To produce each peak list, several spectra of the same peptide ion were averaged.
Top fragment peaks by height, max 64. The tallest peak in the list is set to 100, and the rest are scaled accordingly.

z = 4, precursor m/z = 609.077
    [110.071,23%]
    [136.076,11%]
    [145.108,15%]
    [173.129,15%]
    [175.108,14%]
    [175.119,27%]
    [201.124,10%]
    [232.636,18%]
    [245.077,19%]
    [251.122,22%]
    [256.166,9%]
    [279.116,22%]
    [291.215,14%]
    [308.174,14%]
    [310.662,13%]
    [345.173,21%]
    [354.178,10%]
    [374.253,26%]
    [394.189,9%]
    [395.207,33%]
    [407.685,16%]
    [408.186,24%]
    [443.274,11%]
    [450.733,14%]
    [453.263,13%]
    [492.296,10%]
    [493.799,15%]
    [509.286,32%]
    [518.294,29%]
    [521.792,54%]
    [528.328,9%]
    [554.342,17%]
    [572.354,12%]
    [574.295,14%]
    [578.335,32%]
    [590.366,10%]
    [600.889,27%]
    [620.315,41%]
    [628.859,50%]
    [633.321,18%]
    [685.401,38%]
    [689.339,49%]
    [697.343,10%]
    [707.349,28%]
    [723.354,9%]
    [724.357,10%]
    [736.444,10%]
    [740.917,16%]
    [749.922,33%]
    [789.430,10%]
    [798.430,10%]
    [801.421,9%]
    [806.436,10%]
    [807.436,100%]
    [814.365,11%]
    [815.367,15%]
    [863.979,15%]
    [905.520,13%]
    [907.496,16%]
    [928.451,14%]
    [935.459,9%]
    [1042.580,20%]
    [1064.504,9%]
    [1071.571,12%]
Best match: (+144.10)-YSPQSIDELTIHK(+144.10)DITER
Probability: 99%
Modified residues: an iTRAQ 4-plex tag on the N-terminus and an iTRAQ 4-plex tag on K13
Elemental formula: C101[13C]6H173N27[15N]2O35
Bond coverage: 14 of 17
Interpreted peaks: 110.071 H immonium | 136.076 Y immonium | 145.108 whole tag | 173.129 internal-SI-28 | 175.119 y1 | 201.124 internal-SI | 245.077 internal-DE | 308.174 b1 | 395.207 b2 | 453.263 y6^2+ | 518.294 y4 | 521.792 y7^2+ | 578.335 y8^2+ | 620.315 b4 | 628.859 y9^2+ | 633.321 y5 | 685.401 y10^2+ | 689.339 b5-18 | 707.349 b5 | 740.917 y11-18^2+ | 749.922 y11^2+ | 798.430 y12-18^2+ | 807.436 y12^2+ | 863.979 y13^2+ | 905.520 y6 | 907.496 y14^2+ | 935.459 b7 | 1042.580 y7 | 1064.504 b8

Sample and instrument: Sample: Plasmodium falciparum. Frag. method: HCD.